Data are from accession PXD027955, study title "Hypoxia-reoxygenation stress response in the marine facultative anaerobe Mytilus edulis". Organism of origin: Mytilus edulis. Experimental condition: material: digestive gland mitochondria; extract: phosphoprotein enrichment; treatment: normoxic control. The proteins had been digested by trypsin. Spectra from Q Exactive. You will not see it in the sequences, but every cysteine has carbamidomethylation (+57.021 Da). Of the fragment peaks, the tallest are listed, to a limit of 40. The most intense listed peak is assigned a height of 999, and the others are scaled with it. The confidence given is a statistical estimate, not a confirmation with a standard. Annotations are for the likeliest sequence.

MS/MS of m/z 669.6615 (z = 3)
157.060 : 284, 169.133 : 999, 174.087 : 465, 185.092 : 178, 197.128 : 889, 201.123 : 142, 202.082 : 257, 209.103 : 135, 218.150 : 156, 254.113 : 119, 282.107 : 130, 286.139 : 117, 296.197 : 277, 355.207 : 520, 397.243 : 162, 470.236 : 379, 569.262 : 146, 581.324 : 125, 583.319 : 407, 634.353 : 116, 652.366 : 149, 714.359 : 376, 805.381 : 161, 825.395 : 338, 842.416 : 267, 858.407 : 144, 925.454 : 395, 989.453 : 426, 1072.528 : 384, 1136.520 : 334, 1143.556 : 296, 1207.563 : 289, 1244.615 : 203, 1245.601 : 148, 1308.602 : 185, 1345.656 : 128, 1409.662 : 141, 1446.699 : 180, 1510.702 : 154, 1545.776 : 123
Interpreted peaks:
- 169.133: internal PV-CO
- 174.087: a2
- 185.092: internal SP
- 197.128: internal PV
- 201.123: y2-NH3
- 202.082: b2
- 209.103: internal HA
- 218.150: y2
- 282.107: b3-NH3
- 296.197: internal PVV
- 355.207: y3
- 397.243: internal PVVT
- 470.236: y4
- 583.319: y5
- 714.359: y6
- 805.381: y14 2+
- 825.395: y7-NH3
- 842.416: y7
- 925.454: y8-CH4SO
- 989.453: y8
- 1072.528: y9-CH4SO
- 1136.520: y9
- 1143.556: y10-CH4SO
- 1207.563: y10
- 1244.615: y11-CH4SO
- 1308.602: y11
- 1345.656: y12-CH4SO
- 1409.662: y12
- 1446.699: y13-CH4SO
- 1510.702: y13
- 1545.776: y14-CH4SO
First choice: NSPVVTTTAFM(+15.99)QMLDHAK - 0.99
Modifications: oxidation on M11
Molecular formula: C86H139N23O28S2
Monoisotopic mass: 2005.9601 Da
Intensity explained: 88%
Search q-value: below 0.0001
Protein match: Guanylate cyclase (MEDL_20073, A0A8S3RGD5)
Protein positions: 470-487
Stretches of unproven order: N1-S2, P3-V4, A17-K18